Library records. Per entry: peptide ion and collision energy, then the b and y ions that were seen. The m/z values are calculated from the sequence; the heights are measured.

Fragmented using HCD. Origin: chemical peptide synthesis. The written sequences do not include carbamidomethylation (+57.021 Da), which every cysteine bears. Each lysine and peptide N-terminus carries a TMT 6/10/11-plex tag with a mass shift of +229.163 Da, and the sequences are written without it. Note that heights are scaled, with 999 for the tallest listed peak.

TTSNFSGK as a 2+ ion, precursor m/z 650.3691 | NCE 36
331.2179	839	b1
376.2757	659	y1
432.2656	490	b2
433.2972	669	y2
519.2976	310	b3
520.3292	719	y3
633.3405	669	b4
667.3976	410	y4
780.4089	609	b5
781.4406	689	y5
867.4410	190	b6
868.4726	899	y6
924.4624	190	b7
969.5203	999	y7

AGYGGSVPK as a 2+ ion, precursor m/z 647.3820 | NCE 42
301.2073	170	b1
358.2288	150	b2
376.2757	180	y1
473.3285	999	y2
521.2921	120	b3
572.3969	50	y3
578.3136	70	b4
635.3350	100	b5
659.4290	20	y4
716.4504	30	y5
722.3671	420	b6
773.4719	60	y6
821.4355	190	b7
993.5566	40	y8

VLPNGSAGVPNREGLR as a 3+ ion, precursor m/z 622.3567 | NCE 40
173.1159	20	y3^2
175.1190	919	y1
288.2030	50	y2
315.6877	20	y5^2
329.2386	767	b1
345.2245	272	y3
421.2356	151	y7^2
442.3227	999	b2
470.7698	20	y8^2
474.2671	111	y4
499.2805	61	y9^2
534.7991	40	y10^2
539.3754	30	b3
606.8258	101	y12^2
630.3682	20	y5
653.4184	111	b4
663.8473	61	y13^2
696.4015	61	b12^2
712.3737	868	y14^2
744.4111	30	y6
760.9228	81	b13^2
768.9157	404	y15^2
789.4335	61	b14^2
797.4719	131	b6
841.4639	202	y7
845.9755	121	b15^2
868.5090	91	b7
925.5305	414	b8
997.5538	81	y9
1024.5989	91	b9
1212.6444	40	y12
1326.6873	40	y13
1423.7400	40	y14

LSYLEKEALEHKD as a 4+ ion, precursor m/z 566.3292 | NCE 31
314.6844	999	y3^2
491.3027	999	y2
628.3616	999	y3
661.3920	500	b7^2
696.9106	500	b8^2

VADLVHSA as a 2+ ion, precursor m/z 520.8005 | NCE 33
177.0870	40	y2
314.1459	310	y3
329.2386	40	b1
400.2757	20	b2
413.2143	20	y4
432.7607	380	b6^2
476.2767	200	b7^2
515.3027	320	b3
526.2984	20	y5
628.3867	509	b4
727.4551	999	b5
864.5141	10	b6

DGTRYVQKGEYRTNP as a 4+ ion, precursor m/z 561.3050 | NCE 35
116.0706	400	y1
330.1873	599	b4^2
345.1971	400	b1
531.6314	799	b10^3
597.3275	599	y8^2
633.3409	999	y14^3
650.3256	400	y5
661.3568	599	y9^2
671.7021	400	b13^3
710.8909	400	y10^2
792.4226	400	y11^2

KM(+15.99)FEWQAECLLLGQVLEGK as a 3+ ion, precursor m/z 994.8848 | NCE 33
294.2177	10	b1^2
376.2757	150	y1
433.2972	669	y2
441.2696	20	b3^2
505.7909	110	b4^2
562.3398	500	y3
587.4281	70	b1
598.8306	90	b5^2
662.8599	300	b6^2
675.4238	729	y4
698.3784	230	b7^2
734.4635	20	b2
762.8997	400	b8^2
774.4922	400	y5
842.9150	859	b9^2
881.5319	20	b3
899.4570	679	b10^2
902.5508	170	y6
955.9991	460	b11^2
959.5723	999	y7
1010.5745	80	b4
1012.5411	120	b12^2
1041.0519	60	b13^2
1072.6564	450	y8
1105.0812	60	b14^2
1154.6154	20	b15^2
1185.7405	190	y9
1196.6538	40	b5
1298.8245	50	y10
1324.7124	60	b6
1395.7495	30	b7
1458.8551	50	y11
1524.7921	40	b8
1587.8977	20	y12
1658.9348	20	y13
1684.8228	20	b9
1797.9069	10	b10
1910.9908	10	b11

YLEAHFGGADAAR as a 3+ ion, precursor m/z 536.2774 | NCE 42
175.1190	300	y1
246.1561	30	y2
317.1932	470	y3
393.2336	310	b1
422.2318	100	b5^2
432.2201	40	y4
451.2174	30	y9^2
495.7660	10	b6^2
503.2572	20	y5
506.3176	280	b2
524.2767	20	b7^2
552.7874	20	b8^2
560.2787	90	y6
588.3060	10	b9^2
617.3002	529	y7
635.3602	999	b3
645.8195	40	b10^2
706.3973	659	b4
764.3686	350	y8
843.4562	30	b5
901.4275	30	y9
972.4646	10	y10

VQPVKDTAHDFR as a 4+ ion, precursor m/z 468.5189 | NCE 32
175.1190	80	y1
287.6403	569	y4^2
322.1874	869	y2
323.1588	80	y5^2
329.2386	240	b1
373.6826	170	y6^2
431.1961	20	y7^2
437.2143	330	y3
457.2972	999	b2
472.2595	70	y10^3
478.9538	30	b9^3
505.8418	200	b5^2
517.2961	130	b10^3
563.3552	719	b6^2
566.3190	20	b11^3
574.2732	370	y4
609.8251	490	y8^2
613.8791	310	b7^2
645.3104	170	y5
649.3976	410	b8^2
653.4184	20	b4
659.3593	60	y9^2
707.8857	190	y10^2
746.3580	90	y6
771.9149	10	y11^2
861.3849	100	y7

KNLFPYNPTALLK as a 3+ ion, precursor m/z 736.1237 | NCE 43
294.2177	60	b1^2
337.2441	160	y4^2
351.2392	509	b2^2
376.2757	669	y1
407.7812	959	b3^2
436.2943	20	y6^2
481.3154	999	b4^2
489.3598	460	y2
529.8418	110	b5^2
587.4281	90	b1
602.4438	220	y3
611.3734	110	b6^2
668.3949	170	b7^2
673.4810	230	y4
701.4710	160	b2
767.4451	10	b9^2
774.5287	90	y5
814.5551	130	b3
871.5814	180	y6
961.6235	150	b4
985.6243	30	y7
1245.7405	10	y9
1335.7825	20	b7

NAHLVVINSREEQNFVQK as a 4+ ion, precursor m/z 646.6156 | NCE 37
252.6708	20	y2^2
276.6582	999	b3^2
333.2003	909	b4^2
344.2131	90	b1
376.2757	460	y1
382.7345	509	b5^2
415.2502	460	b2
432.2687	210	b6^2
488.8107	20	b7^2
504.3343	849	y2
531.2966	20	b12^3
545.8322	20	b8^2
552.3091	889	b3
573.9828	60	b13^3
574.3109	60	y12^3
603.4027	360	y3
607.3336	10	y13^3
611.9971	40	b14^3
640.3564	20	y14^3
665.3932	180	b4
667.3987	30	b10^2
703.8831	20	y9^2
731.9200	10	b11^2
747.3991	80	y10^2
750.4711	90	y4
764.4617	80	b5
796.4413	160	b12^2
804.4206	230	y11^2
860.4706	240	b13^2
860.9626	529	y12^2
863.5300	60	b6
864.5141	70	y5
910.4968	549	y13^2
917.4921	549	b14^2
960.0310	320	y14^2
991.0263	100	b15^2
1016.5731	40	y15^2
1040.5605	20	b16^2
1121.6152	20	y7
1250.6578	20	y8